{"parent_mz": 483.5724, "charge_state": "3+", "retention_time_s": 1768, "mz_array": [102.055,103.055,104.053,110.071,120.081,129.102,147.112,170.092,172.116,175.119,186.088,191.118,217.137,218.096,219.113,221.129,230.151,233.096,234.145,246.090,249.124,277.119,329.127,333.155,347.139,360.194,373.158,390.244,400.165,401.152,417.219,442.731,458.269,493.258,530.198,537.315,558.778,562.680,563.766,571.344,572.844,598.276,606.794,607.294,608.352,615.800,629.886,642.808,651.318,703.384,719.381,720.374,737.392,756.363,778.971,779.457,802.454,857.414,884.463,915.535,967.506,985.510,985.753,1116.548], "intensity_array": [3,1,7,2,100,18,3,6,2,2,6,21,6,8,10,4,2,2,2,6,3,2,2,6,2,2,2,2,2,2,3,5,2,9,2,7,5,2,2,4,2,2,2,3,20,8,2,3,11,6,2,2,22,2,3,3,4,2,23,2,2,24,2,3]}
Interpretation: FANMTFEAFRSK
Conf.: 0.99
Chemical formula: C66H97N17O18S
Monoisotopic mass: 1447.6918 Da
Share of listed intensity explained: 83%
Precursor neutral mass: 1447.695 Da
What each peak is: y1 = 147.112 | y2 = 234.145 | y3 = 390.244 | y4 = 537.315 | y5 = 608.352 | y6 = 737.392 | y7 = 884.463 | y7 2+ = 442.731 | y8 = 985.510 | y8 2+ = 493.258 | y9 = 1116.548 | y9 2+ = 558.778 | y10 2+ = 615.800 | y11 2+ = 651.318 | b2 = 219.113 | b3 = 333.155 | y1-H2O = 129.102 | y6-H2O = 719.381 | y6-NH3 = 720.374 | y6-H2O 2+ = 360.194 | y8-H2O = 967.506 | y10-H2O 2+ = 606.794 | a2 = 191.118 | int(AN) = 186.088 | int(NM-CO) = 218.096 | int(TF-CO) = 221.129 | int(MT) = 233.096 | int(NM) = 246.090 | int(TF) = 249.124 | int(FE) = 277.119 | int(NMT-H2O) = 329.127 | int(NMT) = 347.139 | Imm-E = 102.055 | Imm-M = 104.053 | Imm-F = 120.081 | y10-H2O 2+ isotope = 607.294
Probably mixed in: MIKWILTKIVGTKNQR (4+), giving y1 = 175.119 | y3 = 417.219 | y6 = 703.384 | y7 = 802.454 | y8 = 915.535

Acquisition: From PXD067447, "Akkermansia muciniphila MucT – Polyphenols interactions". The sample analysed here came from Akkermansia muciniphila ATCC BAA-835. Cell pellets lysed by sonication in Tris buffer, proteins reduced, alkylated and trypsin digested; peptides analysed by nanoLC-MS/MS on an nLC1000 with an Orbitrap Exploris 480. Sample details: strain: MucT (ATCC BAA-835); material: cells; medium: basal medium; treatment: vehicle control; time: 12 h. The proteins had been digested by trypsin. Which instrument and fragmentation? Orbitrap Exploris 480 and HCD.